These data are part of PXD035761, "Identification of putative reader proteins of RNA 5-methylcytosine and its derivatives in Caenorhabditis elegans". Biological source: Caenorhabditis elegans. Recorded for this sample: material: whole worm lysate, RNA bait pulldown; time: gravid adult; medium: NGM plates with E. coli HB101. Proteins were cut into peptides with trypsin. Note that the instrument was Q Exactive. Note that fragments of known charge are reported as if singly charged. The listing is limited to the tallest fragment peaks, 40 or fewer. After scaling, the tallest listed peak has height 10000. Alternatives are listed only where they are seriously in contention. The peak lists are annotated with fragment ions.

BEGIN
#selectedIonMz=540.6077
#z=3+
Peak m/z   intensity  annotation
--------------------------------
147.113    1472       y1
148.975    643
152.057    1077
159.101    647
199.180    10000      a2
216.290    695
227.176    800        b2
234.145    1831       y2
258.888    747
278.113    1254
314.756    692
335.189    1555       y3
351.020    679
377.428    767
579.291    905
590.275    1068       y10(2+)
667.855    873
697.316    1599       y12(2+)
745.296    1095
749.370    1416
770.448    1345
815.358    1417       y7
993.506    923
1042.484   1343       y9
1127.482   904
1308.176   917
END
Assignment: LIVDHNIADYMTSK
Est. probability: 99%
Chemical formula: C71H114N18O23S
Share of listed intensity explained: 58%
Bond coverage: 7 of 13
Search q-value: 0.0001
Protein: Pre-mRNA-splicing factor 8 homolog (prp-8, P34369)
Position in protein: 991-1004
Neutral mass: 1618.801 Da
Residues whose order the peaks leave open: V3-D4, N6-I7, A8-M11